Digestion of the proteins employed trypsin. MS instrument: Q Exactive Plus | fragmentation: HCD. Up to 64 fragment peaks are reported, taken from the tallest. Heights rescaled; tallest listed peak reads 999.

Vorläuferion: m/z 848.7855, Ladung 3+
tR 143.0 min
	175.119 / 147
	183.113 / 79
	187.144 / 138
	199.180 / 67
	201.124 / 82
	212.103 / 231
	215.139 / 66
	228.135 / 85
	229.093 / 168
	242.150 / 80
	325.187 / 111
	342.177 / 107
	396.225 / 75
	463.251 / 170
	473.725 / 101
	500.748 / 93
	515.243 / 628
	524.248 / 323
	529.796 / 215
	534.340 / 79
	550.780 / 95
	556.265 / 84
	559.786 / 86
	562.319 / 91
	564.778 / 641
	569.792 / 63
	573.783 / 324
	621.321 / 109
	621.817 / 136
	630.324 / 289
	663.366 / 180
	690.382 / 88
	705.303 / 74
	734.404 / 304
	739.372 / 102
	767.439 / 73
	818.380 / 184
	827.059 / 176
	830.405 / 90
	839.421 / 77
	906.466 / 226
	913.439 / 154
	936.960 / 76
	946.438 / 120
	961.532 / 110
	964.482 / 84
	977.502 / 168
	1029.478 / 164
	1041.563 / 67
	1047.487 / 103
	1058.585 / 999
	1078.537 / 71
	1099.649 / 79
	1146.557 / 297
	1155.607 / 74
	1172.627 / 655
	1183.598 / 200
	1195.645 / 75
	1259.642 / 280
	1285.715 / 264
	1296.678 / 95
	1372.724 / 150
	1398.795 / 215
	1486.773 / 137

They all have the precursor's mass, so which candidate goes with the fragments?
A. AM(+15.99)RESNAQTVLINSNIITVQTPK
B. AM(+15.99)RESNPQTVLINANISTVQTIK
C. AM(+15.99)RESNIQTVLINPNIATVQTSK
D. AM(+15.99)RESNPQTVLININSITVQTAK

Answer: C

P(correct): 99%
Annotation:
y4 463.251
y5 562.319
y6 663.366
y7 734.404
y9 961.532
y10 1058.585
y10²⁺ 529.796
y11 1172.627
y12 1285.715
y13 1398.795
b6 705.303
b7 818.380
b8 946.438
b8²⁺ 473.725
b9 1047.487
b9²⁺ 524.248
b10 1146.557
b10²⁺ 573.783
b11 1259.642
b11²⁺ 630.324
b12 1372.724
b13 1486.773
b19²⁺ 1041.563
y11-NH3 1155.607
b9-H2O 1029.478
b9-H2O²⁺ 515.243
b10-H2O²⁺ 564.778
b11-CH4SO 1195.645
b11-H2O²⁺ 621.321
b11-NH3²⁺ 621.817
internal-TV-H2O 183.113
internal-TV 201.124
internal-NP 212.103
internal-NI 228.135
internal-IQ 242.150
internal-INP 325.187
internal-PNIA 396.225